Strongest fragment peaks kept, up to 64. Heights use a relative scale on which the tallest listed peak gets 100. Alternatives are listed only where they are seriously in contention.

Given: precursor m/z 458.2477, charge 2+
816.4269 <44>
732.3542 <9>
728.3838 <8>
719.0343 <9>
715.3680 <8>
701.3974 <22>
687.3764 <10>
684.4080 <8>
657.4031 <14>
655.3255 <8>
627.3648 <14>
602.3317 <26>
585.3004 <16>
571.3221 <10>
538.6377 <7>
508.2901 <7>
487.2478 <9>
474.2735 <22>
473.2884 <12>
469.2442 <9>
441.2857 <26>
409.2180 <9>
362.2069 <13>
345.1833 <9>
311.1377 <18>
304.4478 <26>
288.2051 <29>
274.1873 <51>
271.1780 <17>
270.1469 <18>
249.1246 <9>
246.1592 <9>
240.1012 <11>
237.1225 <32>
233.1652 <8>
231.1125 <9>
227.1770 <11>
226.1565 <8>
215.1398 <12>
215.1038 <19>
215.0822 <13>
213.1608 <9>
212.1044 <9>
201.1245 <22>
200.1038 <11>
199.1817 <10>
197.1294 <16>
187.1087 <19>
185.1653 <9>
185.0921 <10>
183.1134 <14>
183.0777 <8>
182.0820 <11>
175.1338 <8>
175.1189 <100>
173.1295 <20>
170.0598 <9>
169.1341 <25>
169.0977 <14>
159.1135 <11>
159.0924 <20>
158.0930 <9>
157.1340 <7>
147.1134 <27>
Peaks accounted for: 175.1189 = y1, 288.2051 = y2, 474.2735 = y4, 602.3317 = y5, 701.3974 = y6, 816.4269 = y7, 215.1038 = b2, 158.0930 = y1-NH3, 271.1780 = y2-NH3, 585.3004 = y5-NH3, 187.1087 = a2
Sequence: VDVQGEIR, almost certain
PTMs: none
Precursor mass error: -1.4 ppm
Intensity explained: 31%
Bond coverage: 6 of 7
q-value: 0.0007
Protein: AP-4 complex subunit mu-1 (AP4M1, O00189)

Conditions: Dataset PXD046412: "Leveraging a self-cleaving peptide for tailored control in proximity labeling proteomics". The sample was prepared from Homo sapiens. Proteolytic enzyme: trypsin. Recorded on Q Exactive HF. The peak lists were processed by MaxQuant, which moves fragments of known charge to their 1+ m/z.